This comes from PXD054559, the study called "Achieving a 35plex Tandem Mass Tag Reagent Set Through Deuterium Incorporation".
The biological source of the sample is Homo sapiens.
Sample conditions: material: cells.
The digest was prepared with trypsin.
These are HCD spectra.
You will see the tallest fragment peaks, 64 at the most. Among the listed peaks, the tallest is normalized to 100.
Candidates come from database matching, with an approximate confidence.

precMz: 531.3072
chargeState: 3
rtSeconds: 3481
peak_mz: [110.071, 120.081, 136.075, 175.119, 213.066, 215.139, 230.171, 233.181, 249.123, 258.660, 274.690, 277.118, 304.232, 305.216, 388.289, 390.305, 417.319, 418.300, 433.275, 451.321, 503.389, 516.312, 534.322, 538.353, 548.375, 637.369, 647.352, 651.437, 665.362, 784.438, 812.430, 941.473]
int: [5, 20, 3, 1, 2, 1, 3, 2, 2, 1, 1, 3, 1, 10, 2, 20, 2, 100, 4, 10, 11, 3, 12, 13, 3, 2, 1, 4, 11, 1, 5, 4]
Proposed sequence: (+304.21)-QTMFELSK(+304.21) 0.99
Modified residues: a TMTpro tag on the N-terminus and a TMTpro tag on K8
Calculated monoisotopic mass: 1590.8937 Da
Backbone bonds with an ion: 7 of 7
From protein: Histone acetyltransferase KAT2A (KAT2A, Q92830)
Location: 252-259
Protein's organism: Homo sapiens
Order taken from the database: none
Interpreted peaks: immonium F at 120.08; whole tag at 305.22; b1 at 433.28; y1 at 451.32; b2-18 at 516.31; b2 at 534.32; y2 at 538.35; a3 at 637.37; b3-18 at 647.35; y3 at 651.44; b3 at 665.36; a4 at 784.44; b4 at 812.43; b5 at 941.47